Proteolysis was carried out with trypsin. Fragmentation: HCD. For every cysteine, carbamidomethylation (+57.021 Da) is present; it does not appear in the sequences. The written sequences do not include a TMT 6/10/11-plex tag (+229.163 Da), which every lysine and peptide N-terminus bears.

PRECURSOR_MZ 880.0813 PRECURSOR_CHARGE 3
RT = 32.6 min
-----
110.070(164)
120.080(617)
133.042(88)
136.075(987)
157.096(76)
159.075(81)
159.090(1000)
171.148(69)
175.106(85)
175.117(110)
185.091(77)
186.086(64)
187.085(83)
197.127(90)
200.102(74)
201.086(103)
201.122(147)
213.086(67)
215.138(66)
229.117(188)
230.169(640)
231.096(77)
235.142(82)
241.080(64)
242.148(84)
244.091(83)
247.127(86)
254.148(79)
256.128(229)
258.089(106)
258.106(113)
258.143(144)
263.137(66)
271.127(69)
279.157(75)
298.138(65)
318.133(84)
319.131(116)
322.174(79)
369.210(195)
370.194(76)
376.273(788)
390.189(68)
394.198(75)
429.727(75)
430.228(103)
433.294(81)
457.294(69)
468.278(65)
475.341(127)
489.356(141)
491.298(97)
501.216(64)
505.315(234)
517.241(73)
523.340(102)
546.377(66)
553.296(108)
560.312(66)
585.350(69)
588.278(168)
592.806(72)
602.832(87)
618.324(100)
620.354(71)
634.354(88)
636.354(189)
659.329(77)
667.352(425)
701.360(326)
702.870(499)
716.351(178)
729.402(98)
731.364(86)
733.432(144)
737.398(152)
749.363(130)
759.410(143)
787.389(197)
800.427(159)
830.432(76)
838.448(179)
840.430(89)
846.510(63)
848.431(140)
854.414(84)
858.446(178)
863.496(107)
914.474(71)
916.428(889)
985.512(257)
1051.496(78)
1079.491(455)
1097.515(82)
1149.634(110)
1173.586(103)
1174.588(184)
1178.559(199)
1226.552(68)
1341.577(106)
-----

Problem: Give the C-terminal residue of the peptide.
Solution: R, arginine.

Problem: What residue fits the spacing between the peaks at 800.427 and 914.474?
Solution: The gap equals 114.047 and corresponds to asparagine (N), which has a residue mass of 114.043.

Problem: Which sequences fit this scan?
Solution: DGDAIVNAQAIDEGWMYGTVQR [0.90]

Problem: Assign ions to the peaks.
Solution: 136.075: imm(Y), 159.090: imm(W), 175.117: y(1), 230.169: intact tag, 244.091: int(GDA), 258.143: int(GTV), 517.241: b(3), 560.312: y(5), 588.278: b(4), 701.360: b(5), 800.427: b(6), 854.414: y(7), 914.474: b(7), 985.512: b(8), 1079.491: y(9)-H2O, 1097.515: y(9), 1226.552: y(10), 1341.577: y(11)

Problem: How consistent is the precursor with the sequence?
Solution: The calculated value is m/z 880.0971, and the resulting error is -18.0 ppm.

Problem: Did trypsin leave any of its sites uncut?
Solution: No missed cleavages.

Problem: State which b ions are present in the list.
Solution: b3, b4, b5, b6, b7 and b8.

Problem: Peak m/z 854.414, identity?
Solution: m/z 854.414: y(7), the last 7 residues (MYGTVQR), charge 1+.